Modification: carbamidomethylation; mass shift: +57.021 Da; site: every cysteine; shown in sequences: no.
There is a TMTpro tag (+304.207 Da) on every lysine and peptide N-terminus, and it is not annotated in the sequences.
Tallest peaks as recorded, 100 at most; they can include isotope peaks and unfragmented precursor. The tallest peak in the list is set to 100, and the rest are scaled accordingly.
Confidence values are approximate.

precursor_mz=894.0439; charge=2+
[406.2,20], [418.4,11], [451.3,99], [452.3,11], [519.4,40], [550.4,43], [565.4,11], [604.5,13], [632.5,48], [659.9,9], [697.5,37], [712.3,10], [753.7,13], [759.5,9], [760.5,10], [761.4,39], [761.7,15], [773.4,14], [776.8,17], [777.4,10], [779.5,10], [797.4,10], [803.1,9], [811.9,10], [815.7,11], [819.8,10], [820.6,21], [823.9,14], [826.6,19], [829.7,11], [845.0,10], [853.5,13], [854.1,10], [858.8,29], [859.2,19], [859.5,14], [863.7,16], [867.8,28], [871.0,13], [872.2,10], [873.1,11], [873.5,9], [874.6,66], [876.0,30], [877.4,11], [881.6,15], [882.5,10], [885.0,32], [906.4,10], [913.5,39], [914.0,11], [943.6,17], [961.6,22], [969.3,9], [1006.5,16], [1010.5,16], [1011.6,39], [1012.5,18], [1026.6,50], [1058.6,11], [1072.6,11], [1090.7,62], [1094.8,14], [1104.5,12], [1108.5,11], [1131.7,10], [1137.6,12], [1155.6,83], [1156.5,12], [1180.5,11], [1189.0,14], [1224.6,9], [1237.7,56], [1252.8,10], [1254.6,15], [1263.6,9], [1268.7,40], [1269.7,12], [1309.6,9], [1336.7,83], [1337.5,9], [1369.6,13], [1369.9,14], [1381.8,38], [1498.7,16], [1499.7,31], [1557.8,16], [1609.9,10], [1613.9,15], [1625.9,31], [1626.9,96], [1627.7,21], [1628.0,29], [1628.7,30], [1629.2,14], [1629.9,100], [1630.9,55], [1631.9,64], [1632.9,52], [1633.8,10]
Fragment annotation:
- y1, 451.3
- y2, 550.4
- y3, 697.5
- y4, 826.6
- y5, 913.5
- y6, 1026.6
- y7, 1155.6
- y8, 1268.7
- y9, 1381.8
- b1, 406.2
- b2, 519.4
- b3, 632.5
- b4, 761.4
- b5, 874.6
- b6, 961.6
- b7, 1090.7
- b8, 1237.7
- b9, 1336.7
- y7-H2O, 1137.6
- b6-H2O, 943.6
- b7-H2O, 1072.6
- a3, 604.5
- precursor-H2O(2+), 885.0
- y1+i, 452.3
- y7+i, 1156.5
- y8+i, 1269.7
Hits:
1) TLIELSEFVK (prob. 99%)
Modifications: only the fixed ones
Calculated mass: 1786.0737 Da
Precursor mass error: -0.3 ppm
Intensity explained: 42%
Cleavages seen: 9 of 9
Protein match: Large ribosomal subunit protein bL12 (rplL, A0A291QEC0)
Position in protein: 17-26
Protein's organism: Streptomyces formicae
Neutral mass: 1786.073 Da
Residues whose order the peaks leave open: none

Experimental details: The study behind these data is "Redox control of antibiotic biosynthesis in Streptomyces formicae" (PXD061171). The biological material was derived from Streptomyces formicae. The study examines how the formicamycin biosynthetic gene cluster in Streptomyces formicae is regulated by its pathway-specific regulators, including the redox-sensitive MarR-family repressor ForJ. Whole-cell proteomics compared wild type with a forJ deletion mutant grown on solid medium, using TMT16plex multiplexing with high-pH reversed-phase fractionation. The sample: material: whole-cell biomass; medium: SFM agar; time: 5 days growth. The peptides come from proteins digested with trypsin. Spectra were acquired by CID fragmentation; the instrument was Orbitrap Eclipse. Fragment masses are of low resolution, good to about 0.5 m/z.